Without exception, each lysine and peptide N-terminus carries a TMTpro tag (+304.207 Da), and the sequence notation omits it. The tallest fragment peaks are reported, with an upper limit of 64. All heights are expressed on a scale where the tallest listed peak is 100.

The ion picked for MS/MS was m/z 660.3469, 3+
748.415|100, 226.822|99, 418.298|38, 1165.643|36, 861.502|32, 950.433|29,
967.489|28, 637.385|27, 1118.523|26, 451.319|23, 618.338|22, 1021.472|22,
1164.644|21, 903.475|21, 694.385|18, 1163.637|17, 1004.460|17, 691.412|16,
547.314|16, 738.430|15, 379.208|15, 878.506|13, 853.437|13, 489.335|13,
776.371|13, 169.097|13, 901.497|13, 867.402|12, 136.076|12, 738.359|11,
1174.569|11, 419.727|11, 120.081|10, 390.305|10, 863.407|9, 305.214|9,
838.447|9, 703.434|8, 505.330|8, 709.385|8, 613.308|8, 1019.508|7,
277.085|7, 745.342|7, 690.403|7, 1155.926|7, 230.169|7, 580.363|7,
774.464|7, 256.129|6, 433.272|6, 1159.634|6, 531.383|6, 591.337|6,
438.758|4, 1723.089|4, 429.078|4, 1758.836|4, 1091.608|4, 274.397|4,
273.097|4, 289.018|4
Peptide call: IASGDLPASSYSFGFR
Probability: 0.99
Chemical formula: C84[13C]7H136N20[15N]2O27 | Monoisotopic mass: 1978.0121 Da | Backbone bonds with an ion: 10 of 15
Interpreted peaks: 379.208 (y3), 613.308 (y5), 776.371 (y6), 863.407 (y7), 950.433 (y8), 1021.472 (y9), 1118.523 (y10), 418.298 (b1), 489.335 (b2), 748.415 (b5), 861.502 (b6), 390.305 (a1), 256.129 (int PAS), 120.081 (F immonium), 136.076 (Y immonium), 305.214 (tag ion)
Likely co-fragmented peptide: ISWM[Oxidation]EIYTGEK, 3+, precursor 661.03. Ions: 451.319 (y1), 505.330 (b2), 580.363 (y2), 637.385 (y3), 691.412 (b3), 738.430 (y4), 838.447 (b4), 901.497 (y5), 967.489 (b5)

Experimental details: Digestion protease: trypsin. Spectra were acquired on Orbitrap Fusion Lumos.